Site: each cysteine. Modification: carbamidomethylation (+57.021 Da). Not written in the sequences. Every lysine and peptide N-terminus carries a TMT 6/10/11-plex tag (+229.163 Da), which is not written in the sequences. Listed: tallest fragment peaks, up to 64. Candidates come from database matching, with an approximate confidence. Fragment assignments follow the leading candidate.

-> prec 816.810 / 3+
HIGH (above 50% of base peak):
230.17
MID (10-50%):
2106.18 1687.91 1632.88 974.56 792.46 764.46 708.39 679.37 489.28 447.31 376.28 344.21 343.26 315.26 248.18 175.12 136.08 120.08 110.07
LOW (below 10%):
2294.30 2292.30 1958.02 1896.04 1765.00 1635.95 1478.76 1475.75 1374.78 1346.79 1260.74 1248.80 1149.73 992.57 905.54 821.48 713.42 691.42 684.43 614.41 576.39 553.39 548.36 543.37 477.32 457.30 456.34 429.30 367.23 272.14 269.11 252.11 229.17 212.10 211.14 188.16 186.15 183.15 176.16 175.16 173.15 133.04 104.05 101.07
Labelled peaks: y1 +K = 376.28, y2 +T = 477.32, y3 +V = 576.39, y4 +D = 691.42, y6 +TK = 1149.73, y7 +V = 1248.80, y10 +CVQ = 1635.95, y11 +E = 1765.00, y12 +M = 1896.04, y14 +PL = 2106.18, b1 +L = 343.26, b3 +PL = 553.39, b4 +M = 684.43, a1 = 315.26, Imm-Q = 101.07, Imm-M = 104.05, Imm-C(cam) = 133.04, tag ion = 230.17
Potential peptides:
1. LPLMECVQVTKDVTK | 99%
PTMs: only the fixed ones
Chemical formula: C100[13C]12H193N22[15N]3O30S2
Calculated monoisotopic mass: 2447.4100 Da
Intensity explained: 42%
Cleavages seen: 10 of 14
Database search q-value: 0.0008
Taxon: Homo sapiens

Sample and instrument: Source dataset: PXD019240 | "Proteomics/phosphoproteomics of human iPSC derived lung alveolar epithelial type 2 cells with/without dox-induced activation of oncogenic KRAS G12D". Species sampled: Homo sapiens. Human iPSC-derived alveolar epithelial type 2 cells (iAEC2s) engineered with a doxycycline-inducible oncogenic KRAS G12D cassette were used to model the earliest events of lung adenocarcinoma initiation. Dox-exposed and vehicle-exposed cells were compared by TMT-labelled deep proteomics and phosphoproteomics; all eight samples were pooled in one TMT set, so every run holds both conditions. The sample: strain: iPSC line with NKX2-1 GFP and SFTPC tdTomato reporters; material: iPSC-derived alveolar epithelial type 2 cells; genotype: doxycycline-inducible KRAS G12D in AAVS1; extract: whole proteome; tmt mix: doxycycline vs vehicle. The peptides result from digestion with trypsin. Instrument for these spectra: Q Exactive HF-X. Fragment peaks have been charge-reduced to 1+ wherever their charge could be determined.